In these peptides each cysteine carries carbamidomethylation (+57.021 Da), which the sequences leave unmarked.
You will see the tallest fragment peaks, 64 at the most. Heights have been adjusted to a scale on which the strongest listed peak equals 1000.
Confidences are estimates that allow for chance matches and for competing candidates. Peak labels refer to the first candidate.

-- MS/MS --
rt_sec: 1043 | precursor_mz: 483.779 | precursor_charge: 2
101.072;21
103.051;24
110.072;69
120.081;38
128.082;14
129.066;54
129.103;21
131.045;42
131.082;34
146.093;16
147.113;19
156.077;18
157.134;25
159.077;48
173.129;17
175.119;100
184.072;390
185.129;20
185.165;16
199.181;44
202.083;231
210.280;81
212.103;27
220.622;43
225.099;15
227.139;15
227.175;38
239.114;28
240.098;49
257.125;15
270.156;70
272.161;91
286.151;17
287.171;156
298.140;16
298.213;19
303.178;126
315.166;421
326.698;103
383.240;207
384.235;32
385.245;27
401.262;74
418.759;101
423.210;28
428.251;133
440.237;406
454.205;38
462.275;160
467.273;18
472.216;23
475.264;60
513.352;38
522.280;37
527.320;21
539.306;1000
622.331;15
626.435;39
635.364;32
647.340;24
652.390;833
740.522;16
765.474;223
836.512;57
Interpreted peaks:
175.119: y1
303.178: y2
440.237: y3
539.306: y4
270.156: y4(2+)
652.390: y5
326.698: y5(2+)
765.474: y6
383.240: y6(2+)
836.512: y7
418.759: y7(2+)
131.045: b1
202.083: b2
315.166: b3
428.251: b4
527.320: b5
286.151: y2-NH3
423.210: y3-NH3
522.280: y4-NH3
635.364: y5-NH3
184.072: b2-H2O
103.051: a1
287.171: a3
475.264: precursor-NH3(2+)
157.134: internal AL-CO
185.129: internal AL
199.181: internal LI-CO
227.175: internal LI
298.213: internal ALI
101.072: imm(Q)
110.072: imm(H)
Suggested sequence: (carb)-SALIVHQR
ID confidence: 99%
Molecular formula: C41H71N15O12 | Calculated monoisotopic mass: 965.5407 Da | Intensity explained: 81% | Neutral mass: 965.543 Da

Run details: Species of origin: Homo sapiens. The proteins underwent trypsin digestion. Fragmentation was done with HCD.